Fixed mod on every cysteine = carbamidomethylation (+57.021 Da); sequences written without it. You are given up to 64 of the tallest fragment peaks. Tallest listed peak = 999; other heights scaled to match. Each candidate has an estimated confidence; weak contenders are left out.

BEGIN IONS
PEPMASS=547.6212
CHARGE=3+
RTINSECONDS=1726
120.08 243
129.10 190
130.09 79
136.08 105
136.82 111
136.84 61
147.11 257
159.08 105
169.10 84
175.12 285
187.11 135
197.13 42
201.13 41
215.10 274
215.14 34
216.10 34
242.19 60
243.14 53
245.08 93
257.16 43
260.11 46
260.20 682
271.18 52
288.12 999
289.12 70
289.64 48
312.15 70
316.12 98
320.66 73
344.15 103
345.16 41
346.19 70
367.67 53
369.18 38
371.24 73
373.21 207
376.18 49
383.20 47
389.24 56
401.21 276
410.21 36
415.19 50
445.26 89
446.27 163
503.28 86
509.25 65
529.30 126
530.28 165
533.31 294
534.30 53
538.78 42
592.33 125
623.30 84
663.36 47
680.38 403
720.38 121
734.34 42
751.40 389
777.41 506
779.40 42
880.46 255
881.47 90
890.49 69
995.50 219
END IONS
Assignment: SGHGGLNQLGGAFVNGR
Certainty: 0.99
Formula: C69H109N25O22; Calculated monoisotopic mass: 1639.8179 Da; Precursor mass error: +14.5 ppm; Protein match: Paired box protein Pax-8 (PAX8, Q06710); Position in protein: 8-24; Species: Homo sapiens
Fragment assignments: y1 175.12, y3 346.19, y4 445.26, y5 592.33, y6 663.36, y7 720.38, y8 777.41, y9 890.49, y14(2+) 680.38, b6 509.25, b7 623.30, b7(2+) 312.15, b8(2+) 376.18, b8-NH3 734.34, b8-NH3(2+) 367.67, immonium F 120.08

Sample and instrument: Sample species: Homo sapiens. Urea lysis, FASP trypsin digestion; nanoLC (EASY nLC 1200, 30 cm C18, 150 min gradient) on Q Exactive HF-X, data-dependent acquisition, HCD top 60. Experimental condition: strain: HK-2; material: cells. The protease here was trypsin. The spectra were recorded with HCD fragmentation.